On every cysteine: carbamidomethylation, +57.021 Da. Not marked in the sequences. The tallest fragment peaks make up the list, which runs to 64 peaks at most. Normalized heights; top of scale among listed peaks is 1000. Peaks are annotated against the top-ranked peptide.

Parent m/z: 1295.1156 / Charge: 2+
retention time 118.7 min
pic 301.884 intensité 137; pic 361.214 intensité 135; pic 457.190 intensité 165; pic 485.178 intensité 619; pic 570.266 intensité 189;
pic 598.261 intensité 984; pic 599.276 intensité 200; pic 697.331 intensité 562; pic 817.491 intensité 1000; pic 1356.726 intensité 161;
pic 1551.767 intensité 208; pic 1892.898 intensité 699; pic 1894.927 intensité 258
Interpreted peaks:
mz,ion
485.178,b(4)
570.266,a(5)
598.261,b(5)
697.331,b(6)
817.491,y(7)
1551.767,y(14)
1892.898,y(17)
Proposed peptide: YN(-nh3)SHLVPEDGTLTCSDPGIYVLR
Probability: 0.35
Neutral mass: 2588.217 Da

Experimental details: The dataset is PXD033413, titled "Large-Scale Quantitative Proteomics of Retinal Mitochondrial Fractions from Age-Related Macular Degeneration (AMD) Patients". The sample was obtained from Homo sapiens. The digesting enzyme was trypsin. Spectrometer: Orbitrap Fusion Lumos.